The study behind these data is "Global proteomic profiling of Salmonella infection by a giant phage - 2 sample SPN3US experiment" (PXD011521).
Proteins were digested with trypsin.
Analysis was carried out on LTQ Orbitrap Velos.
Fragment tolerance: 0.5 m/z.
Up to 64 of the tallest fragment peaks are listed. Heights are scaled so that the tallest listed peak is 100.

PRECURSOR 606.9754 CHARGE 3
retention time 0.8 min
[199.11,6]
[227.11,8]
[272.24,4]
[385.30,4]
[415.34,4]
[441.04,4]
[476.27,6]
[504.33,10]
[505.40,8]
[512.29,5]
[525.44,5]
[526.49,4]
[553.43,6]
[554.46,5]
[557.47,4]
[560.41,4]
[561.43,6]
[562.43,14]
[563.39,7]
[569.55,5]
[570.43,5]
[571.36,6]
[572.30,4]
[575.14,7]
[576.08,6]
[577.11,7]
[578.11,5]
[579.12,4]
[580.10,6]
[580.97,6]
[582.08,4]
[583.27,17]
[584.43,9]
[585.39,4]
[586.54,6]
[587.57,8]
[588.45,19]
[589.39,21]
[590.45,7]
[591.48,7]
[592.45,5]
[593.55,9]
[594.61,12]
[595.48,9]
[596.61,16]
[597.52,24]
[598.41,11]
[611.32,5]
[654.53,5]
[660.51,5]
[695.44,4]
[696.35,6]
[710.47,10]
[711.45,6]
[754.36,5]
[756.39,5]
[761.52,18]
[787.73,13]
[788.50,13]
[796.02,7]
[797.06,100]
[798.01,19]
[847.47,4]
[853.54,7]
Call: LLATTGHTEQAIASYDK (confidence 99%)
Mods: none
Formula: C79H127N21O28
Calculated monoisotopic mass: 1817.9159 Da
Precursor error: -6.4 ppm
Intensity explained: 31%
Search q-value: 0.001
Neutral mass: 1817.904 Da
Peaks accounted for: 227.11 -> b2 | 512.29 -> y4 | 557.47 -> b6 | 562.43 -> b11²⁺ | 583.27 -> y5 | 660.51 -> y12²⁺ | 696.35 -> y6 | 761.52 -> y14²⁺ | 797.06 -> y15²⁺ | 853.54 -> y16²⁺